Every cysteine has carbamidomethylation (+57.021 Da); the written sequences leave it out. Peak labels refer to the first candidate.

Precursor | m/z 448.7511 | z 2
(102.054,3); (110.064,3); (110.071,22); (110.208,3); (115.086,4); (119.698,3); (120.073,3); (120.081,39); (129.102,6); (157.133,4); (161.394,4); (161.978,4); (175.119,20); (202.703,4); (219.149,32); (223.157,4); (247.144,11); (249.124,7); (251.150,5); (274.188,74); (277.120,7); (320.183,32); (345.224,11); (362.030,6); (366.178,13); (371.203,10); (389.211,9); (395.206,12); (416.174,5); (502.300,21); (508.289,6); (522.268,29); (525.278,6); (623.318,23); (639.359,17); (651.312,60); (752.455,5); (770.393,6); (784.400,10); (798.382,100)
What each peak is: 110.071 [imm(H)], 175.119 [y1], 274.188 [y2], 320.183 [y5(2+)], 366.178 [internal HID], 371.203 [y3-H2O], 389.211 [y3], 395.206 [b4], 502.300 [y4], 508.289 [b5], 623.318 [b6], 639.359 [y5]
Assignment: SGLHIDVR (99%)
Chemical formula: C38H65N13O12 | Error: +0.1 ppm | Explained intensity: 40% | Backbone bonds with an ion: 5 of 7 | Taxon: Ferrimicrobium acidiphilum | Measured neutral mass: 895.488 Da | Cleavage: one end was not made by the enzyme | Residues the ladder does not order: S1-L3

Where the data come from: Material from Ferrimicrobium acidiphilum DSM 19497 was analysed. The sample: strain: DSM 19497; material: cells. Protease for the digest: trypsin. Tandem mass spectra were obtained on Orbitrap Fusion by means of HCD fragmentation.